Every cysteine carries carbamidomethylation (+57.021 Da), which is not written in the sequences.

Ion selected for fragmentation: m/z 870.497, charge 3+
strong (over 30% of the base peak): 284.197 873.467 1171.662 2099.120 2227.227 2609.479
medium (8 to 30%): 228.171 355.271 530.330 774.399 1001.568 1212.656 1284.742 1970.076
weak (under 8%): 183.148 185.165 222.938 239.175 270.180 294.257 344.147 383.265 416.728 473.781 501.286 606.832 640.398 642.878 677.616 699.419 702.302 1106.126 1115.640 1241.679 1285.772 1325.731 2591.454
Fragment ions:
530.330 y4
774.399 y6 +ED
873.467 y7 +V
1001.568 y8 +K
501.286 y8(2+)
1171.662 y10 +GL
1284.742 y11 +L
642.878 y11(2+)
699.419 y12(2+) +I
1970.076 y18
2099.120 y19 +E
2227.227 y20 +K
284.197 b3 +IGL
383.265 b4 +V
640.398 b6 +KE
1212.656 b12
606.832 b12(2+)
1325.731 b13 +I
355.271 a4
2609.479 parent
228.171 internal-VK
270.180 internal-GLV
344.147 internal-LDD
Best match: IGLVKEGATLDDILGLKVEDLLER
ID confidence: high
Modified residues: none; Calculated monoisotopic mass: 2608.4687 Da; Explained intensity: 91%; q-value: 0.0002; Observed mass: 2608.469 Da; Order not shown by the fragments: I1-L3, G7-D12, G15-L16, E19-D20, L21-R24

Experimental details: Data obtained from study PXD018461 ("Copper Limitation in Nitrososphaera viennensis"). The sample under study is from Nitrososphaera viennensis EN76. The sample: strain: EN76; material: cells; treatment: copper limitation (TETA chelator); time: 13 days; extract: TRIzol protein extract. The proteins had been digested by trypsin. Note that the instrument was Q Exactive Plus. Fragment m/z values are singly charged equivalents where a charge could be assigned, and as recorded otherwise.